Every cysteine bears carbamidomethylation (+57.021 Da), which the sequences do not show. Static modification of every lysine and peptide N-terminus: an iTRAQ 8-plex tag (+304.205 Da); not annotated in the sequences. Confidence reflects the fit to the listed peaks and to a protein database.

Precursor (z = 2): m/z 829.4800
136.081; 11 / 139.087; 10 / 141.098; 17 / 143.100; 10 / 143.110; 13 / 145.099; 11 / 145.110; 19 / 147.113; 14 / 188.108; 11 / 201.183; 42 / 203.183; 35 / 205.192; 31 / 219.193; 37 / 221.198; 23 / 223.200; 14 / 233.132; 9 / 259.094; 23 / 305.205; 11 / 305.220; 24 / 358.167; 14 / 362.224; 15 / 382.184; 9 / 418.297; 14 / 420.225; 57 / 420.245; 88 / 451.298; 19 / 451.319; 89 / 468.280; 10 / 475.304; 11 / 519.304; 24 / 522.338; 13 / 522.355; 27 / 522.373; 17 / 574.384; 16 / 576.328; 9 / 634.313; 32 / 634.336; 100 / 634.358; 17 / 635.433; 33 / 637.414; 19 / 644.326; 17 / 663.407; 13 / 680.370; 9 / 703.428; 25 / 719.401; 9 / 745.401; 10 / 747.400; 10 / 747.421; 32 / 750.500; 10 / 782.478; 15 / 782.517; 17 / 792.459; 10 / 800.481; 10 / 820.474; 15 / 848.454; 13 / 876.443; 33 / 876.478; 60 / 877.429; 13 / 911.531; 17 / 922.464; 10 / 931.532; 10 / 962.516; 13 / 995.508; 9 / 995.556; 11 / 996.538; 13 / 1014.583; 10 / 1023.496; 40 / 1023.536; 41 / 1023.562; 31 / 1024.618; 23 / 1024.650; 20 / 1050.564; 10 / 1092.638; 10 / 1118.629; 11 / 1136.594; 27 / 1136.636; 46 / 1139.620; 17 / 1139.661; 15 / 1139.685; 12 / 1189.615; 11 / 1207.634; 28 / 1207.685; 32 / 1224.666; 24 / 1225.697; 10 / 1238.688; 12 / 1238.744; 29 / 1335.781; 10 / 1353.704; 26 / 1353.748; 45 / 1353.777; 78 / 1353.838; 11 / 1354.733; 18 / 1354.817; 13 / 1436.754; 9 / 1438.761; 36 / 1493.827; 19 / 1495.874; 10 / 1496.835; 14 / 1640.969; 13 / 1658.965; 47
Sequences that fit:
* DVDLEFLAK	0.99
Modified residues: only the fixed ones
Bond coverage: 8 of 8
Species: Felis catus
Precursor neutral mass: 1656.945 Da
Residues whose order the peaks leave open: none
Annotated peaks:
m/z 451.319: y1
m/z 522.355: y2
m/z 635.433: y3
m/z 782.517: y4
m/z 1024.650: y6
m/z 1139.661: y7
m/z 1238.744: y8
m/z 420.245: b1
m/z 519.304: b2
m/z 634.336: b3
m/z 747.421: b4
m/z 876.478: b5
m/z 1023.536: b6
m/z 1136.594: b7
m/z 1207.634: b8
m/z 820.474: precursor-H2O^2

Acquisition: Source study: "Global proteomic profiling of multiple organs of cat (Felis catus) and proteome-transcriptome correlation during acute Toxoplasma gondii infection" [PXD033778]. The sample was obtained from Felis catus. Sample details: time: 7 days post-infection. Protease used: trypsin. Spectra from TripleTOF 5600.